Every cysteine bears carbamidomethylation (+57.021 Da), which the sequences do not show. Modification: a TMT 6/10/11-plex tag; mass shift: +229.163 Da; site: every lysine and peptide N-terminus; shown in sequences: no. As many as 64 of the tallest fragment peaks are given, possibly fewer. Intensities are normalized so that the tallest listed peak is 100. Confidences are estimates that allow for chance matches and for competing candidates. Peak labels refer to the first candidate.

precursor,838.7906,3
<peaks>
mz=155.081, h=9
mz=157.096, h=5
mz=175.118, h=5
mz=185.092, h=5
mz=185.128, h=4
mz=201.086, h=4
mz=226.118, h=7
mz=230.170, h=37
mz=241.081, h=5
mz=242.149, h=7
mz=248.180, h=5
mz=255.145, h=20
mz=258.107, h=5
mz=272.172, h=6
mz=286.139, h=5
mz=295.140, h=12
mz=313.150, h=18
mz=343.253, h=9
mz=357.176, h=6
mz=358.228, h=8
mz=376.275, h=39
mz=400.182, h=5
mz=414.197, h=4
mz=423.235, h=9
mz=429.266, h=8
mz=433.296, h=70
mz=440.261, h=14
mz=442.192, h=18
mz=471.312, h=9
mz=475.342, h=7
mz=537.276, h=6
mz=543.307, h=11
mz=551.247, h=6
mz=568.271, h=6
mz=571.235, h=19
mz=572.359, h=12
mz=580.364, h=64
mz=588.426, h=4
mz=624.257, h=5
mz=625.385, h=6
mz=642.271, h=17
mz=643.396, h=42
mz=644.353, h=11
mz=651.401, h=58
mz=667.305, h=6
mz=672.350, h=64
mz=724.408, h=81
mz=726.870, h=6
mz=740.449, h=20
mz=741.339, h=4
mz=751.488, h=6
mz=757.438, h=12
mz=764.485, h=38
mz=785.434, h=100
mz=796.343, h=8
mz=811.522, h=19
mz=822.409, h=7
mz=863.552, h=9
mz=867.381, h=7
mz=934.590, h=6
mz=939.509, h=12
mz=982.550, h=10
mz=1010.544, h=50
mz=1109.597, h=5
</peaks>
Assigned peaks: y1 +K 376.28 | y2 +G 433.30 | y3 +F 580.36 | y4 +A 651.40 | y5 +I 764.49 | y6 +V 863.55 | y7 +A 934.59 | b1 +Q 358.23 | b2 +A 429.27 | b3 +N 543.31 | b4 +E 672.35 | b5 +L 785.43 | b7 +PG 939.51 | b8 +A 1010.54 | a4 644.35 | a5 757.44 | a8 982.55 | int PG 155.08 | int PS-CO 157.10 | int PS 185.09 | int IA 185.13 | int EA 201.09 | int PGA 226.12 | int QE 258.11 | int PSQ-H2O 295.14 | int PSQ 313.15 | int NEL 357.18 | int PSQE 442.19 | int PSQEE 571.24 | int PSQEEA 642.27 | whole tag 230.17
Candidate sequences:
#1 QANELPGAPSQEEAVIAFGK (99%)
PTMs: only the fixed ones
Formula: C106[13C]8H182N26[15N]2O35
Calculated mass: 2513.3531 Da
Precursor mass error: -1.3 ppm
Matched intensity: 67%
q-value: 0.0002

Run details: Digestion: trypsin.